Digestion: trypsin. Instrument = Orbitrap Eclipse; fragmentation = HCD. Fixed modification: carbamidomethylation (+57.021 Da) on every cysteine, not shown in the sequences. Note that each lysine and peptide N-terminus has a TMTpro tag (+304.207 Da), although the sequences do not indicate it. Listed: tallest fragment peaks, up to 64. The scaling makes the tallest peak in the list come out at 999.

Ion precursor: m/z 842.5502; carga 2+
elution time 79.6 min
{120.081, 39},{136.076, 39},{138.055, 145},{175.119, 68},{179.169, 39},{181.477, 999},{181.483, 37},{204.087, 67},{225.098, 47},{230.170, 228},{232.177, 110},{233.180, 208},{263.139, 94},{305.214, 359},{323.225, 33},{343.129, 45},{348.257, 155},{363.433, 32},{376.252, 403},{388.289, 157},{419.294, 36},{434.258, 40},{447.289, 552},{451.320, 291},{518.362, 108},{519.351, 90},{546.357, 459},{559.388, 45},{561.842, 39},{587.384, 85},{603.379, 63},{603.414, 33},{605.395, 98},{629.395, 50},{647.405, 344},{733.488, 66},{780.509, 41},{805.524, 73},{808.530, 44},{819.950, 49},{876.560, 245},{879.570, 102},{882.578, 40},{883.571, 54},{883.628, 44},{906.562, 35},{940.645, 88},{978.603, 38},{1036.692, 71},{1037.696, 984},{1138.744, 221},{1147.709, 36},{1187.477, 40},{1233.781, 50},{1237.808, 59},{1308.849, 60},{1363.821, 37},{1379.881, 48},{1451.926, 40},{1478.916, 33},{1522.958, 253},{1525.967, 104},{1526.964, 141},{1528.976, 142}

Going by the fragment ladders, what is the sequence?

Precursor record: m/z 842.5502 | charge 2+ | neutral mass 1683.086 Da.

Starting from water plus a proton (19.018), the y series reads from the C-terminus:
y1 451.320: +432.302 = K(+304.21)
y2 883.628: +432.308 = K(+304.21)
y3 940.645: +57.017 = G
y4 1037.696: +97.051 = P
y5 1138.744: +101.048 = T
y6 1237.808: +99.064 = V
y7 1308.849: +71.041 = A
MH+ minus the last y ion: 375.24 = A with the terminal +304.21

b series (read from the N-terminus; start 1.007, a proton):
b1 376.252: +375.245 = A with the terminal +304.21
b2 447.289: +71.037 = A
b3 546.357: +99.068 = V
b4 647.405: +101.048 = T
b(n) 1233.781: +586.376 = a gap, left open
From the last b ion up to MH+ less water: 432.30 = K(+304.21)

matched_peptide = AAVTPGKK; calculated_mass = 1683.086 Da.

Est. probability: 99%
Annotated peaks: y1 451.320, y2 883.628, y3 940.645, y4 1037.696, y4++ 519.351, y5 1138.744, y6 1237.808, y7 1308.849, b1 376.252, b2 447.289, b3 546.357, b4 647.405, b7 1233.781, b4-H2O 629.395, a1 348.257, a2 419.294, a3 518.362, internal PGK 587.384, whole tag 305.214